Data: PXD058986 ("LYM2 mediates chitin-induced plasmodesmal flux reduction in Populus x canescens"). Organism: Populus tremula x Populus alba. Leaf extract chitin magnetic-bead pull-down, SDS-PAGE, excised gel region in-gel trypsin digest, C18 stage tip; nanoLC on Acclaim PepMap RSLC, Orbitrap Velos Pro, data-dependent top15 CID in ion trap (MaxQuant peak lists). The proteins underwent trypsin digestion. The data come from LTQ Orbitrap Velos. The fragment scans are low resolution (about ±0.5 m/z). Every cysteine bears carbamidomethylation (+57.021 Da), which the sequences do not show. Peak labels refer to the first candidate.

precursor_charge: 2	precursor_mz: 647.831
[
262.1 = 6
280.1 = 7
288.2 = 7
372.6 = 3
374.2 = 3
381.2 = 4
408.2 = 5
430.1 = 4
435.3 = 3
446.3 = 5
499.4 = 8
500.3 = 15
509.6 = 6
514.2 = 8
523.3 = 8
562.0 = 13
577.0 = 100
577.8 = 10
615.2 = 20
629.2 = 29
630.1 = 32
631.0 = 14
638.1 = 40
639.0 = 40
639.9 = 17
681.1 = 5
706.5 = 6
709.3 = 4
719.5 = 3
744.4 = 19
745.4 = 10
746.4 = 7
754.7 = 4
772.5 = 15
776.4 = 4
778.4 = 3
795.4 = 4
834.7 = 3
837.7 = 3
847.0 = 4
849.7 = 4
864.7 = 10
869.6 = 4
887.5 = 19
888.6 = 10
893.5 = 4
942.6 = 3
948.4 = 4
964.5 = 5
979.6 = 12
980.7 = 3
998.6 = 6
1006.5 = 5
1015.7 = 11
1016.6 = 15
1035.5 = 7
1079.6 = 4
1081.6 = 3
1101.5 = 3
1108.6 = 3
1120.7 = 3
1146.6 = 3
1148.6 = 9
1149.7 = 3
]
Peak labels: 499.4 y5, 772.5 y7 +WS, 887.5 y8 +D, 1015.7 y9 +Q, 577.0 y10 2+ +H, 280.1 b3 +AAH, 408.2 b4 +Q, 523.3 b5 +D, 709.3 b6 +W, 893.5 b8 +SP, 964.5 b9 +A, 1035.5 b10 +A, 1148.6 b11 +I, 998.6 y9-NH3, 778.4 b7-H2O, 639.0 precursor-H2O 2+, 888.6 y8 13C, 1149.7 b11 13C
What it could be:
1. AAHQDWSPAAIK 99%
Elemental formula: C58H87N17O17; Theoretical neutral mass: 1293.6466 Da; Intensity explained: 40%; Bond coverage: 10 of 11; Neutral mass: 1293.647 Da; Order not shown by the fragments: none